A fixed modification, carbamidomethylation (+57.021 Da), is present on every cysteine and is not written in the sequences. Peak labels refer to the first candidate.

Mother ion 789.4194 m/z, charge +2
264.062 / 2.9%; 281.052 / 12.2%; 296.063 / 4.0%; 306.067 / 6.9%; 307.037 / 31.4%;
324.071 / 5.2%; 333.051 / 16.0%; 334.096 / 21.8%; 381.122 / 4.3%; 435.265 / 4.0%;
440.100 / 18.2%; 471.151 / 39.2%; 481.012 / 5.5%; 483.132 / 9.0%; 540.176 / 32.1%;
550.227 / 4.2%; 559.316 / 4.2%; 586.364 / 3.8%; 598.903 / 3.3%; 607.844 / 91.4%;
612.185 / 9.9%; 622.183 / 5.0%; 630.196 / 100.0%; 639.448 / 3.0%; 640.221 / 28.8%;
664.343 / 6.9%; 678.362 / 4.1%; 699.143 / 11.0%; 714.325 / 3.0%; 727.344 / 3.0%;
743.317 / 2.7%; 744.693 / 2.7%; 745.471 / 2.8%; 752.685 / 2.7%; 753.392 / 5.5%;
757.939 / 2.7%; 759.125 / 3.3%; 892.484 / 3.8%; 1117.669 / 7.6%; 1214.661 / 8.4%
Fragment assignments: [(435.265, "y3 +LFR"), (678.362, "y5 +QD"), (892.484, "y7 +TI"), (559.316, "y9++ +PQ"), (1214.661, "y10 +P"), (607.844, "y10++")]
Possible peptides:
1. YSLPPQTIQDLFR (confidence 0.90)
Calculated monoisotopic mass: 1576.8249 Da; Mass error: -0.4 ppm; Matched intensity: 22%; Observed mass: 1576.824 Da; Order not fixed by the main ion series: Y1-L3, P5-Q6, T7-I8, Q9-D10, L11-R13

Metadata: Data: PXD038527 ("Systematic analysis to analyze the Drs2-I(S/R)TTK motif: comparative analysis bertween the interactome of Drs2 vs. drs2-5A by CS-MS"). Sample from Saccharomyces cerevisiae. Cryogenic lysis, DSSO crosslinking, GFP-Trap pull-down with stringent urea washes, on-bead reduction, alkylation and trypsin digestion, desalting; nanoLC C18 reversed-phase on LTQ-Orbitrap Velos Pro, positive mode, DDA top-20 CID. Recorded for this sample: material: cells; treatment: DSSO crosslinking 2.5 mM; extract: GFP-Trap pull-down. Proteins were proteolysed with trypsin. Fragmentation: CID; instrument: LTQ Orbitrap Velos.